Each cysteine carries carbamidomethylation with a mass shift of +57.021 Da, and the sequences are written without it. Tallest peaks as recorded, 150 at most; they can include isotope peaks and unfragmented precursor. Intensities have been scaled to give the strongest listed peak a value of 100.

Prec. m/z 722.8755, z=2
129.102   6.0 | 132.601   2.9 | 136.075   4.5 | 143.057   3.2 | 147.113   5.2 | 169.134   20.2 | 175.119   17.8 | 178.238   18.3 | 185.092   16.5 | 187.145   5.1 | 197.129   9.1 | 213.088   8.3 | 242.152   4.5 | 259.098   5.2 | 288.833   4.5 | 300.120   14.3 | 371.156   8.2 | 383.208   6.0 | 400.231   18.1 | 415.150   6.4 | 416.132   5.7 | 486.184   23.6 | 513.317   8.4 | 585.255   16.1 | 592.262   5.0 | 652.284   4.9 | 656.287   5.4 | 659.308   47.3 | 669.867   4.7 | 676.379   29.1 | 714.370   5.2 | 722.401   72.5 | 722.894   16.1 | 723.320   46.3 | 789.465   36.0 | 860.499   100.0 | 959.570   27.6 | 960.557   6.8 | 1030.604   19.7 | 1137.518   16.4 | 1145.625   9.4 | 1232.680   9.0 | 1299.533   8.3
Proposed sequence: DPSDAVALYLPQR (99%)
Calculated monoisotopic mass: 1443.7358 Da | Precursor error: +0.5 ppm | Explained intensity: 56% | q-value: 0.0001 | Protein: A-kinase anchor protein 17A isoform X1 (LOC113493814, A0A7E5VH53) | Location: 8-20 | Species: Trichoplusia ni | Neutral mass: 1443.736 Da
Marked peaks: 860.499 is y7, 789.465 is y6, 676.379 is y5, 959.570 is y8, 486.184 is b5, 1030.604 is y9, 400.231 is y3, 175.119 is y1, 185.092 is a2, 585.255 is b6, 300.120 is b3, 1145.625 is y10, 1232.680 is y11, 513.317 is y4, 213.088 is b2, 371.156 is int. PSDA, 415.150 is b4, 383.208 is y3-17, 656.287 is b7, 714.370 is parent-17(2+), 136.075 is Imm-Y, 242.152 is int. AVA

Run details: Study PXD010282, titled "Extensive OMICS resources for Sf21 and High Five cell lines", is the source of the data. Organisms in this study: Spodoptera frugiperda and Trichoplusia ni. Conditions of this sample: strain: High Five; material: cells; extract: tryptic peptides, high pH reversed-phase prefractionated; method: MaxQuant Andromeda peak list, HCD FTMS. The proteins were cleaved with trypsin. Processing: isotope clusters collapsed and converted to charge 1; other peaks left as measured.